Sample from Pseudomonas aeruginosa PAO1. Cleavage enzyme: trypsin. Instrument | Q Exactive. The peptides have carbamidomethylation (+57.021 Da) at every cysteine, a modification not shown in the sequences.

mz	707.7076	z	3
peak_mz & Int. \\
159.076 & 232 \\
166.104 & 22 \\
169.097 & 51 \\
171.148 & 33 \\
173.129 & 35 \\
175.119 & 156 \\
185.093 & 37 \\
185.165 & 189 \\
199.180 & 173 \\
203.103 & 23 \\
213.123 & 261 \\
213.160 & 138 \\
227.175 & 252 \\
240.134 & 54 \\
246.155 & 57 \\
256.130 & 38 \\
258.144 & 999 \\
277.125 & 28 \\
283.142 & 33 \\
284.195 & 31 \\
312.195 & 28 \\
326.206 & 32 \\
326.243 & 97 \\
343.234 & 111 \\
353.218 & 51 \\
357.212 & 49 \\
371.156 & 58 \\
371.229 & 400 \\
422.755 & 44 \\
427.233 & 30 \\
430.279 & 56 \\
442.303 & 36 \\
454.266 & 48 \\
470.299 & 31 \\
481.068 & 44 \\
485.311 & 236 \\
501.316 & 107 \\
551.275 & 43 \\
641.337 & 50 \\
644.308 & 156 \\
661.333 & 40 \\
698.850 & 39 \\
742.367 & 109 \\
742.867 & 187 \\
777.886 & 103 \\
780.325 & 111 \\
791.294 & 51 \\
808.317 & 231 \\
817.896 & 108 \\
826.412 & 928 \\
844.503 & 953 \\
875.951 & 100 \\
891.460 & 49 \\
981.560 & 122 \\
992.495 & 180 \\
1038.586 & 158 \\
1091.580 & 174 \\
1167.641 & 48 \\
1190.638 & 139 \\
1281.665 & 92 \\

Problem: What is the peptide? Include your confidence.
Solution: SAVIVPASDNEGHPFVAALAR
Probability: 0.99
Not ruled out: none

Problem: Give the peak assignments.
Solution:
b2: 159.076
internal PA: 169.097
y1: 175.119
internal VI-CO: 185.165
internal VI: 213.160
b3-H2O: 240.134
y2: 246.155
internal PAS: 256.130
b3: 258.144
internal AVI: 284.195
a4: 343.234
b4-H2O: 353.218
internal PASD: 371.156
b4: 371.229
y8++: 422.755
y4: 430.279
a5: 442.303
b5: 470.299
y5: 501.316
y12++: 641.337
y13++: 698.850
y14++: 742.367
y14++ isotope: 742.867
y15++: 777.886
y16-NH3++: 817.896
y16++: 826.412
y8: 844.503
y17++: 875.951
y9: 981.560
y10: 1038.586
y11: 1167.641
y12: 1281.665